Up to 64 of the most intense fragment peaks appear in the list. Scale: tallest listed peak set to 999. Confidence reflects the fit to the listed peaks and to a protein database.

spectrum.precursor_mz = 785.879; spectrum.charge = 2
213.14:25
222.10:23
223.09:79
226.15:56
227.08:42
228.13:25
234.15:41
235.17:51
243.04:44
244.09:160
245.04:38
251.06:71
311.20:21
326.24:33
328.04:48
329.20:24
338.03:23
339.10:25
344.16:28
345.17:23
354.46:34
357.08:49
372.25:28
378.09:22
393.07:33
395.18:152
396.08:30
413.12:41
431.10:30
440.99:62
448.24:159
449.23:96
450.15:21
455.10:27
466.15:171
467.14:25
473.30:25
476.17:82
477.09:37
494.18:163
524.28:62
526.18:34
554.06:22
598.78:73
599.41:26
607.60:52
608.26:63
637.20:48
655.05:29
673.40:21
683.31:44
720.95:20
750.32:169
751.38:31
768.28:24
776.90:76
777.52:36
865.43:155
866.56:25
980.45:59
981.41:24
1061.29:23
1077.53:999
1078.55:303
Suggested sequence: ENLHPDDLIEGYR
Assignment confidence: 0.99
Molecular formula: C68H103N19O24
Order not shown by the fragments: E1-N2, G11-R13
Fragment assignments:
213.14:25 <?>
222.10:23 <?>
223.09:79 <?>
226.15:56 <b2-H2O>
227.08:42 <?>
228.13:25 <?>
234.15:41 <?>
235.17:51 <?>
243.04:44 <?>
244.09:160 <b2>
245.04:38 <?>
251.06:71 <?>
311.20:21 <?>
326.24:33 <?>
328.04:48 <?>
329.20:24 <?>
338.03:23 <?>
339.10:25 <b3-H2O>
344.16:28 <?>
345.17:23 <?>
354.46:34 <?>
357.08:49 <b3>
372.25:28 <?>
378.09:22 <?>
393.07:33 <?>
395.18:152 <y3>
396.08:30 <y3 13C>
413.12:41 <?>
431.10:30 <?>
440.99:62 <?>
448.24:159 <?>
449.23:96 <?>
450.15:21 <?>
455.10:27 <?>
466.15:171 <a4>
467.14:25 <?>
473.30:25 <?>
476.17:82 <b4-H2O>
477.09:37 <?>
494.18:163 <b4>
524.28:62 <y4>
526.18:34 <?>
554.06:22 <?>
598.78:73 <?>
599.41:26 <?>
607.60:52 <?>
608.26:63 <?>
637.20:48 <?>
655.05:29 <?>
673.40:21 <?>
683.31:44 <?>
720.95:20 <?>
750.32:169 <y6>
751.38:31 <y6 13C>
768.28:24 <?>
776.90:76 <precursor-H2O++>
777.52:36 <?>
865.43:155 <y7>
866.56:25 <y7 13C>
980.45:59 <y8>
981.41:24 <y8 13C>
1061.29:23 <?>
1077.53:999 <y9>
1078.55:303 <y9 13C>

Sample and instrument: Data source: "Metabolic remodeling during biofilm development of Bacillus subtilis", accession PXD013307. The biological material was derived from Bacillus subtilis subsp. subtilis NCIB 3610 = ATCC 6051 = DSM 10. Sample conditions: strain: NCIB 3610; material: pellicle biofilm cells; time: 32 h. The digesting enzyme was trypsin. MS/MS fragmentation: HCD. Fragment tolerance: 0.5 m/z.